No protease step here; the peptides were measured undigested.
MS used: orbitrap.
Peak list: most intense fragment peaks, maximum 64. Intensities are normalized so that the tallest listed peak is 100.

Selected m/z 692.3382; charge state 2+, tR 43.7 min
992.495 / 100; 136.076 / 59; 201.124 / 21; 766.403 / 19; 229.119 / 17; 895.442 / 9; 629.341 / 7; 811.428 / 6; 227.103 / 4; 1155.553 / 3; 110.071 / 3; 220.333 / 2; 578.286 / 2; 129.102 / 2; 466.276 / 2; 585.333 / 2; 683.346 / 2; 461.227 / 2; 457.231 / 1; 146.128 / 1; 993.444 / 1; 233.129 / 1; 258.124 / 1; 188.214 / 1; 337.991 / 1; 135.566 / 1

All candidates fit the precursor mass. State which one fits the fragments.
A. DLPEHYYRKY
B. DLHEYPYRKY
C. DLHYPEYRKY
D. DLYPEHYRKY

D; DLYPEHYRKY. Matching b and y ions: 5 for A, 5 for B, 5 for C and 8 for D.

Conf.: 0.99
Fragment matches:
- 992.495: y7
- 136.076: imm(Y)
- 201.124: a2
- 766.403: y5
- 229.119: b2
- 895.442: y6
- 629.341: y4
- 227.103: int PE
- 1155.553: y8
- 110.071: imm(H)
- 578.286: y8++
- 466.276: y3
- 683.346: precursor-H2O++
- 457.231: int HYR